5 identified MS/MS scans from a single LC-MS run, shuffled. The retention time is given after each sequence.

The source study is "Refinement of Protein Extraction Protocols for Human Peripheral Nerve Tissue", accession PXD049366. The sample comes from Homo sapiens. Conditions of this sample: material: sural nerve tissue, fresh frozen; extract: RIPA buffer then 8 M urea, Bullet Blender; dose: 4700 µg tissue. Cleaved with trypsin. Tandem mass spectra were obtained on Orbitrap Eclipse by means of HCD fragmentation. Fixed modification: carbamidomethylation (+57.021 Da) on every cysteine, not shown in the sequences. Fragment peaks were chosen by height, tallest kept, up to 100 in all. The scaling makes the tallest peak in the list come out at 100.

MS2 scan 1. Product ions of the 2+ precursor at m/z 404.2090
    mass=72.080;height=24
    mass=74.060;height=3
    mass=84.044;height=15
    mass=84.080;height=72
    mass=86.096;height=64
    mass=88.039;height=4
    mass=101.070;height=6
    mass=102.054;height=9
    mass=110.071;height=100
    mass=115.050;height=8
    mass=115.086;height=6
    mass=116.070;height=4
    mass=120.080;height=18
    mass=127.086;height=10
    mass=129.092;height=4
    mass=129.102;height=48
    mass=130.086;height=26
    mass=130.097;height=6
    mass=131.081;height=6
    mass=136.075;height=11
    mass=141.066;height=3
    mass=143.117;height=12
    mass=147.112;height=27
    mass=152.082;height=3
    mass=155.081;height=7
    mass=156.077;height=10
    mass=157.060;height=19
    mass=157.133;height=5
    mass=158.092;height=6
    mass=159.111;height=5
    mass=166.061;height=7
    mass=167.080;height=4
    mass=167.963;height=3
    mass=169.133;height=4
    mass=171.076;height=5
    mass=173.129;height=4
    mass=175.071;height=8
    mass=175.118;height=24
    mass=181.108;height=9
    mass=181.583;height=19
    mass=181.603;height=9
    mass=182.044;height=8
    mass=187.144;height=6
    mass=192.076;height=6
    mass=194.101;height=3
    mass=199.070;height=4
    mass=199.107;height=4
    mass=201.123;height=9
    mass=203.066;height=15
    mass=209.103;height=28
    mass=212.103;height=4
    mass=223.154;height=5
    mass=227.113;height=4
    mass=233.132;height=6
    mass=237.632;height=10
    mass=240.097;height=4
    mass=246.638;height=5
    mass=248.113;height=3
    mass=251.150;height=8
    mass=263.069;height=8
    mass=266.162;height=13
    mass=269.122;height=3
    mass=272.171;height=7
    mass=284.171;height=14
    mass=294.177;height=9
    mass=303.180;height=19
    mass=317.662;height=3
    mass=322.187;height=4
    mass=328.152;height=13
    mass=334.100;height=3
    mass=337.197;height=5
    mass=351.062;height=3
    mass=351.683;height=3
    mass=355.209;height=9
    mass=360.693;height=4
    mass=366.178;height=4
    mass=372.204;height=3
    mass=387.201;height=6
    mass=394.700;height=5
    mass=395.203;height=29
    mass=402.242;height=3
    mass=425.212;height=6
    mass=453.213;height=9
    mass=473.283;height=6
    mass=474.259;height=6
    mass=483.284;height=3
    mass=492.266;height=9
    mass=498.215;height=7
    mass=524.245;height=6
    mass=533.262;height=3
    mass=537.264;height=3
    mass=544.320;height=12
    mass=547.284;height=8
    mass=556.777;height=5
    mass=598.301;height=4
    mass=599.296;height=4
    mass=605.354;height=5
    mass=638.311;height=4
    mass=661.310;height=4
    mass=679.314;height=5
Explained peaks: y1+ +K at 147.11, y2+ +H at 284.17, y3+ +A at 355.21, y4+ +H at 492.27, y4++ at 246.64, y5+ +L at 605.35, y5++ at 303.18, y6++ +D at 360.69, b2+ +SD at 203.07, b4+ +LH at 453.21, b5+ +A at 524.25, b6+ +H at 661.31, y1-H2O+ at 129.10, y1-NH3+ at 130.09, y2-H2O+ at 266.16, y3-H2O+ at 337.20, y4-H2O+ at 474.26, y6-H2O++ at 351.68, a2+ at 175.07, a4+ at 425.21, precursor-H2O++ at 395.20, int(LHA) at 322.19, int(DLH) at 366.18, imm(K-NH3) at 84.08, imm(L/I) at 86.10, imm(D) at 88.04, imm(H) at 110.07
First choice: SDLHAHK (secure)
Recorded at 24.7 min

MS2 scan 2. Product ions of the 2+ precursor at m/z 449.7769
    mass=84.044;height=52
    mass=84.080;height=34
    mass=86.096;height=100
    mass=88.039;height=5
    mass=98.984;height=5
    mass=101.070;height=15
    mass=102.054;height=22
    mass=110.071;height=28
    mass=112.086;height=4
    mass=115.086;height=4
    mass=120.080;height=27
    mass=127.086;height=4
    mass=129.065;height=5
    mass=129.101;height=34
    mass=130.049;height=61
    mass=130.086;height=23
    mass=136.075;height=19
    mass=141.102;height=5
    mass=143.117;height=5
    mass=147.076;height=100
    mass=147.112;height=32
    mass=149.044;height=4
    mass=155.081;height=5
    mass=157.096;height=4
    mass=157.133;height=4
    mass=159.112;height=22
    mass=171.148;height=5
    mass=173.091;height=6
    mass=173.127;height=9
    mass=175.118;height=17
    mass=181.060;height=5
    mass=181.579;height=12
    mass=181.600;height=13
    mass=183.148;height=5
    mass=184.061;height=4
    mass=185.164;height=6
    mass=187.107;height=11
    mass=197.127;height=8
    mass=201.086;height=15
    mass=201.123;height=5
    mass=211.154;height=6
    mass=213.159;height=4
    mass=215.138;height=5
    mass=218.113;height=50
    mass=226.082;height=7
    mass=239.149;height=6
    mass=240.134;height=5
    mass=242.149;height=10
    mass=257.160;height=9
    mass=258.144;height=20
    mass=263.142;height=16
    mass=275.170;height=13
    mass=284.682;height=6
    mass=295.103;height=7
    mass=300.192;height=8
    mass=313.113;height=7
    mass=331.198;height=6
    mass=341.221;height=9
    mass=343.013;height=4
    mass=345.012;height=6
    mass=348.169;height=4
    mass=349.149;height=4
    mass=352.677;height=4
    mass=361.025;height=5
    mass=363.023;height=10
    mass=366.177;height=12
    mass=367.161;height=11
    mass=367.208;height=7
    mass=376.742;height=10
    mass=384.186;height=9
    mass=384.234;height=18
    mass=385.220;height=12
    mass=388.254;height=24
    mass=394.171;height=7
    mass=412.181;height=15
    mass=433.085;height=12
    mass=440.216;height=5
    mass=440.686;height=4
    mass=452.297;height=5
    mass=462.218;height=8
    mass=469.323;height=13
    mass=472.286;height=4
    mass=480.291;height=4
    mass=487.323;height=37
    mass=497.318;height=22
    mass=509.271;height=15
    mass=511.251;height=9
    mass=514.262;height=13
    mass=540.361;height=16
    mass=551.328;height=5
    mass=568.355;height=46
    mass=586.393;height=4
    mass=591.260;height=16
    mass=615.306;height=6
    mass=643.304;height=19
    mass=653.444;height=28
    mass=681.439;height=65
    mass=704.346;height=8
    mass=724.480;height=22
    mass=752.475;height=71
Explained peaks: y1+ +Q at 147.08, y2+ +A at 218.11, y3+ +L at 331.20, b3+ +RVQ at 384.23, b4+ +I at 497.32, b5+ +A at 568.36, b5++ at 284.68, b6+ +L at 681.44, b6++ at 341.22, b7+ +A at 752.48, b7++ at 376.74, y1-H2O+ at 129.07, y1-NH3+ at 130.05, y2-NH3+ at 201.09, b2-NH3+ at 239.15, b3-NH3+ at 367.21, b4-NH3+ at 480.29, b5-NH3+ at 551.33, a4+ at 469.32, a5+ at 540.36, a6+ at 653.44, a7+ at 724.48, imm(Q-NH3) at 84.04, imm(L/I) at 86.10, imm(Q) at 101.07, imm(R-NH3) at 112.09
First choice: RVQIALAQ (probable)
Recorded at 50.6 min

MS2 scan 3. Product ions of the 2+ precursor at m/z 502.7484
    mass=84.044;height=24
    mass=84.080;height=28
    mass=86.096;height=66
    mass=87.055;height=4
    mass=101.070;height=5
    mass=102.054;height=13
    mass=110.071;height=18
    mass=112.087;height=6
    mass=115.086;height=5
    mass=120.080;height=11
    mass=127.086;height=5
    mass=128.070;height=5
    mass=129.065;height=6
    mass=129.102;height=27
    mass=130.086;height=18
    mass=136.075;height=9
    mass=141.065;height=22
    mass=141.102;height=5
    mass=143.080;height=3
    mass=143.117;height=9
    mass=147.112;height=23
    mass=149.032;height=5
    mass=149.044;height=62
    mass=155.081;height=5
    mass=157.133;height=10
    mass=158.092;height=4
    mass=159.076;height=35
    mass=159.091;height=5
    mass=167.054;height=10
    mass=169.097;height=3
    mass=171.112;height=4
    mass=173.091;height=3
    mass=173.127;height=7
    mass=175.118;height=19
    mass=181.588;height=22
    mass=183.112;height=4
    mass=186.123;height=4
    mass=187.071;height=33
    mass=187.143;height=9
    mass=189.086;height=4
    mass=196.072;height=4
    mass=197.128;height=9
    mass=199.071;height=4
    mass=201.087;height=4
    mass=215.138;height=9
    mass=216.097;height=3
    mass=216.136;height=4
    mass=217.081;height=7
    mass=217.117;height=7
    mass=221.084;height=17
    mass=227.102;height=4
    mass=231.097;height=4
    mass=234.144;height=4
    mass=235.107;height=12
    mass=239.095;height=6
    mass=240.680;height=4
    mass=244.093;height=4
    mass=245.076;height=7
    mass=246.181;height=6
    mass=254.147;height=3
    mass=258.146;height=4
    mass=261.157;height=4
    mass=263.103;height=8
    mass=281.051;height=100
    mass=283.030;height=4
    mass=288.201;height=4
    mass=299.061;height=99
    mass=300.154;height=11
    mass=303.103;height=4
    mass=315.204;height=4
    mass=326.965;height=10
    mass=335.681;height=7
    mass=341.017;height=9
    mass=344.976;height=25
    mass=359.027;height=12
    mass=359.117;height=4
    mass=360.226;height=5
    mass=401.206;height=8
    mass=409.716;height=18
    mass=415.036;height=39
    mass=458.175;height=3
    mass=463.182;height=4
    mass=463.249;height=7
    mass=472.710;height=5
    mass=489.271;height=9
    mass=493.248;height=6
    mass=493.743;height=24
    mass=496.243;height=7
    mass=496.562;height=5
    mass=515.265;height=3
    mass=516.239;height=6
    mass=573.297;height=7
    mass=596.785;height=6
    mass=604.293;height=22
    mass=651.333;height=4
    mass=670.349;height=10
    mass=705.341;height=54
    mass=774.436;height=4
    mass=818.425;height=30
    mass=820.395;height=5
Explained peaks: y1+ +K at 147.11, y2+ +V at 246.18, y3+ +N at 360.23, y4+ +E at 489.27, y5+ +D at 604.29, y6+ +T at 705.34, y7+ +L at 818.43, y7++ at 409.72, b2+ +GE at 187.07, b3+ +L at 300.15, b4+ +T at 401.21, b5+ +D at 516.24, y1-H2O+ at 129.10, y1-NH3+ at 130.09, a2+ at 159.08, precursor-H2O++ at 493.74, int(DEN) at 359.12, imm(E-H2O) at 84.04, imm(K-NH3) at 84.08, imm(L/I) at 86.10, imm(N) at 87.06, imm(E) at 102.05
First choice: GELTDENVK (secure)
Recorded at 31.5 min

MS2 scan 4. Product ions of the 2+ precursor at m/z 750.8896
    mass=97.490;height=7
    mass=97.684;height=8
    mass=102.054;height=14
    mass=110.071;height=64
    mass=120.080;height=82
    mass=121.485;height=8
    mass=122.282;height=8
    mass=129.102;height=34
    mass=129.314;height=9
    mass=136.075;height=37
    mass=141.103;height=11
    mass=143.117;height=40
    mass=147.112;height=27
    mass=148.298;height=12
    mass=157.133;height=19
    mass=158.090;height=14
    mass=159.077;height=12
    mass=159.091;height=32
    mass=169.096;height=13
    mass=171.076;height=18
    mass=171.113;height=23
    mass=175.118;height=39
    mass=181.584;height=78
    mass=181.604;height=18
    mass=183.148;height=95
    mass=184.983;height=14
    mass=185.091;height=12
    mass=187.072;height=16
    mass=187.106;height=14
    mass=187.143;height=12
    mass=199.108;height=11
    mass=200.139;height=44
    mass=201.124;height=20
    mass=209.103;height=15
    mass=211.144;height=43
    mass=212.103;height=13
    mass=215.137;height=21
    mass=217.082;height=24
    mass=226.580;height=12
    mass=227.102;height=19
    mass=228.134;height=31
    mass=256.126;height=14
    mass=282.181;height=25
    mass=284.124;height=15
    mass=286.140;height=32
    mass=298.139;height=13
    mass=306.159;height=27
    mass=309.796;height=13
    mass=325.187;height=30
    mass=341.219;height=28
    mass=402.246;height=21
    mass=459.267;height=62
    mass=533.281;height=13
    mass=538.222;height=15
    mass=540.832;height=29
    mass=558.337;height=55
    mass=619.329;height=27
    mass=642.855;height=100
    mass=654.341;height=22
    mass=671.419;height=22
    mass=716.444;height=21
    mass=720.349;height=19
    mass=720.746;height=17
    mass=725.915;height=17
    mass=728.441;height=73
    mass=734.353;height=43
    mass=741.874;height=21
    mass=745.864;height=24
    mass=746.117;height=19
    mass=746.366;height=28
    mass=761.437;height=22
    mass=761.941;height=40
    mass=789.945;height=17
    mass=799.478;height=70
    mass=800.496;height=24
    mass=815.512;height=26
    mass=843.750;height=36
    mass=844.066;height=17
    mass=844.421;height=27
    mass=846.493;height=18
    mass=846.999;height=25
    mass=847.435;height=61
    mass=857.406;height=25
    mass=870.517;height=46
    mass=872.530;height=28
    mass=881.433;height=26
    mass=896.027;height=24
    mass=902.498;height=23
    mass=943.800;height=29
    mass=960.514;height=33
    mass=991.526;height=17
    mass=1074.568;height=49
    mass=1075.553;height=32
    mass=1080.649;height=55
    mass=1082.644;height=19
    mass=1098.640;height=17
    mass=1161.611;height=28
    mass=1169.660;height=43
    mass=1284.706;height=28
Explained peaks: y1+ +R at 175.12, y2+ +M at 306.16, y5+ +ALE at 619.33, y6+ +D at 734.35, y7+ +I at 847.44, y8+ +I at 960.51, y9+ +N at 1074.57, y11+ +PI at 1284.71, y11++ at 642.86, b2+ +SE at 217.08, b6+ at 654.34, y1-NH3+ at 158.09, a3+ at 286.14, precursor-H2O++ at 741.87, imm(E) at 102.05
First choice: SEPINIIDALEMR (secure)
Recorded at 117.4 min

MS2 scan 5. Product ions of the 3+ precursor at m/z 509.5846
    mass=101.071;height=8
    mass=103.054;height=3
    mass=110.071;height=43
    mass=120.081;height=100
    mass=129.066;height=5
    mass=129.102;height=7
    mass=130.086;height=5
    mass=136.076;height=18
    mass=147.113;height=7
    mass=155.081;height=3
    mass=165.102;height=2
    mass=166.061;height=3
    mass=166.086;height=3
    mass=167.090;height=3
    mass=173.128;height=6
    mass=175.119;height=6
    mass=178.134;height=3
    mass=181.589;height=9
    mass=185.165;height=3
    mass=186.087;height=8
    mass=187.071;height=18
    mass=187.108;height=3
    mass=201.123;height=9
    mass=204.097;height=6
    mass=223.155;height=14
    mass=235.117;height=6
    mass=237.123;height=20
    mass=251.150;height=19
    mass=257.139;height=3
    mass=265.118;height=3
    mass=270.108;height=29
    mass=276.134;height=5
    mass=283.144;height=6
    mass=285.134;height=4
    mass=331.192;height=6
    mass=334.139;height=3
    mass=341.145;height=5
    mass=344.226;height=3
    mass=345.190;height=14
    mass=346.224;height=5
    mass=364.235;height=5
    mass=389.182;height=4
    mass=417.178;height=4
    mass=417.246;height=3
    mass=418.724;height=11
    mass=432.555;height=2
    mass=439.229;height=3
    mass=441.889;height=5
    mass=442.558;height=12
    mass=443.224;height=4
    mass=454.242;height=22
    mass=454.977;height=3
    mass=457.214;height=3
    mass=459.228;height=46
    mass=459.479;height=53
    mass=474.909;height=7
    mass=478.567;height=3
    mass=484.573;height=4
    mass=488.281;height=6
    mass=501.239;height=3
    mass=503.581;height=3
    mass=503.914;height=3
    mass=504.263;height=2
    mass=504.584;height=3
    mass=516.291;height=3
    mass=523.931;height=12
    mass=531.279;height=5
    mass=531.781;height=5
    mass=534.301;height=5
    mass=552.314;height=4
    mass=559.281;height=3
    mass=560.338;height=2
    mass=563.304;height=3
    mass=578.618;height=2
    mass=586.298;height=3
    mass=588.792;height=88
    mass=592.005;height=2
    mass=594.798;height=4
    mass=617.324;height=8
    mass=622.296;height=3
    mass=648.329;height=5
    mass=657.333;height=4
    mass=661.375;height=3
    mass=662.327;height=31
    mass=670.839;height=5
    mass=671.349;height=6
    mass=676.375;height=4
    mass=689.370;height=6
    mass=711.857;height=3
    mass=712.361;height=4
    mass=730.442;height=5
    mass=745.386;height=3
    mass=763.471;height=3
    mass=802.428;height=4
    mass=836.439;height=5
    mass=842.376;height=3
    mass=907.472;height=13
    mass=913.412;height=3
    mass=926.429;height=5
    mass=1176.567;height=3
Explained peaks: y2+ +QG at 204.10, b2+ +HL at 251.15, b3+ +I at 364.24, b5+ +ST at 552.31, b6+ +H at 689.37, b6++ at 345.19, b7+ +F at 836.44, b7++ at 418.72, b8+ +A at 907.47, b8++ at 454.24, b10++ +PG at 531.28, b11+ +D at 1176.57, b11++ at 588.79, b12++ +F at 662.33, y2-H2O+ at 186.09, y2-NH3+ at 187.07, y3-NH3+ at 334.14, b3-H2O+ at 346.22, b5-H2O+ at 534.30, a2+ at 223.16, a6+ at 661.38, precursor-H2O+++ at 503.58, int(PG) at 155.08, int(IS-CO) at 173.13, int(IS) at 201.12, int(HF-CO) at 257.14, int(PGD) at 270.11, int(FQ) at 276.13, int(HF) at 285.13, int(APGD) at 341.15, int(PGDF) at 417.18, int(ISTH) at 439.23, imm(Q) at 101.07, imm(H) at 110.07, imm(F) at 120.08, precursor-H2O+++ 13C at 503.91, b10++ 13C at 531.78
First choice: HLISTHFAPGDFQG (secure)
Recorded at 74.3 min